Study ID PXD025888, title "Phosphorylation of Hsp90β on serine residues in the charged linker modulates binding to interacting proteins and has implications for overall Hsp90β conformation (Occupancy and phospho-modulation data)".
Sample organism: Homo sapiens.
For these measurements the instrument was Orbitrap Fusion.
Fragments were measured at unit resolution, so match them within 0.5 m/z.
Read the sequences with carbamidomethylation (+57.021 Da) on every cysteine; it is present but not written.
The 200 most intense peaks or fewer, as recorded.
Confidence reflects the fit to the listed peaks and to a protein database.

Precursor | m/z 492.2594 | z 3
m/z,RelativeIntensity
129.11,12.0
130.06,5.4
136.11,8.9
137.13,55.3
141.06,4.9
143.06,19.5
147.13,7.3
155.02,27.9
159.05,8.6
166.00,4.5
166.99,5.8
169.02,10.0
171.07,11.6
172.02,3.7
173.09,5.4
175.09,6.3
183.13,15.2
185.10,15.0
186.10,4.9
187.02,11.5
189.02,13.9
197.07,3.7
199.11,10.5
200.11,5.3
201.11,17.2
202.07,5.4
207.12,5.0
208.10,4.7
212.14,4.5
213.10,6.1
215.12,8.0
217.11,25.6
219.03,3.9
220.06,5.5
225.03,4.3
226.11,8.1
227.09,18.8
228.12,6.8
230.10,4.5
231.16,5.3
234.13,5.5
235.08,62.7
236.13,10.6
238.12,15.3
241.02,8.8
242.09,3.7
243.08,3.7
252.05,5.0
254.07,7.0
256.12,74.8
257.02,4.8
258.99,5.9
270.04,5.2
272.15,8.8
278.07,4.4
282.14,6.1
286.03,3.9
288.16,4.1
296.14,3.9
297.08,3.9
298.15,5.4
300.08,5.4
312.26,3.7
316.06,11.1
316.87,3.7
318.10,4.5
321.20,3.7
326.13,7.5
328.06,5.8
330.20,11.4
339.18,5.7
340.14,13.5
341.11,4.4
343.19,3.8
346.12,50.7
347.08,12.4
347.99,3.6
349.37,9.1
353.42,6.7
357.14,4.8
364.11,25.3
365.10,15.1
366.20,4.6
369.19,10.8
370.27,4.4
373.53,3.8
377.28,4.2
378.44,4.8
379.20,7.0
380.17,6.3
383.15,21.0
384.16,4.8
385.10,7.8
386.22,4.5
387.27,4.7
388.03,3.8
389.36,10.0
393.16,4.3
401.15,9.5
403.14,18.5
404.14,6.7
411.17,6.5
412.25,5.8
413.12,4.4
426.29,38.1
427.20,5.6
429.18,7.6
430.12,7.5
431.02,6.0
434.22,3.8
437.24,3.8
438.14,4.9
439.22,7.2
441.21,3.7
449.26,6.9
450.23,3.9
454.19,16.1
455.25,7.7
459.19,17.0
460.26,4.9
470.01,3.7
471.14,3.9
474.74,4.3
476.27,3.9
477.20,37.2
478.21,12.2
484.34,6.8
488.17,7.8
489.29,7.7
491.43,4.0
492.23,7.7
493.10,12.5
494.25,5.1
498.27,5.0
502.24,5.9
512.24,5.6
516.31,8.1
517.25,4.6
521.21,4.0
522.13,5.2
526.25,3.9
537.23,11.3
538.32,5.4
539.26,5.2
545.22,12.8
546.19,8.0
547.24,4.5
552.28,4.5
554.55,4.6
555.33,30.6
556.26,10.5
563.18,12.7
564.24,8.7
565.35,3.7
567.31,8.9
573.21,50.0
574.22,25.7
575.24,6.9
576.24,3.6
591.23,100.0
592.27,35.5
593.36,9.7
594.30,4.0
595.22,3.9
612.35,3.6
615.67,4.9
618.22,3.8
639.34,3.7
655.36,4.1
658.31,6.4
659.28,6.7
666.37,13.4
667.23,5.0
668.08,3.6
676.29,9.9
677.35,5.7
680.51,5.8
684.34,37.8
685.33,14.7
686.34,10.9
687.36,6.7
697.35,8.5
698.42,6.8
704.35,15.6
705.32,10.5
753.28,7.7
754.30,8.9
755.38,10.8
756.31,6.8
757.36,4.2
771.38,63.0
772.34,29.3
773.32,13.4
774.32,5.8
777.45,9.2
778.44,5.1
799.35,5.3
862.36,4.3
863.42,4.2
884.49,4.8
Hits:
- HPELNISEEGITK[+8.0142], 99%
PTMs: a heavy SILAC label on K13; Precursor error: +0.6 ppm; Share of listed intensity explained: 41%; Species: Homo sapiens; Observed mass: 1473.756 Da
Peak annotations:
y1: 155.02
y2: 256.12
y3: 369.19
y4: 426.29
y5: 555.33
y6: 684.34
y7: 771.38
y8: 884.49
b2: 235.08
b3: 364.11
b4: 477.20
b5: 591.23
b6: 704.35
y1-H2O: 137.13
y2-H2O: 238.12
y5-H2O: 537.23
b2-H2O: 217.11
b3-H2O: 346.12
b4-H2O: 459.19
b5-H2O: 573.21
y4 isotope: 427.20
b4-H2O isotope: 460.26
b4 isotope: 478.21
y5-H2O isotope: 538.32
b5 isotope: 592.27
y6 isotope: 685.33
y7 isotope: 772.34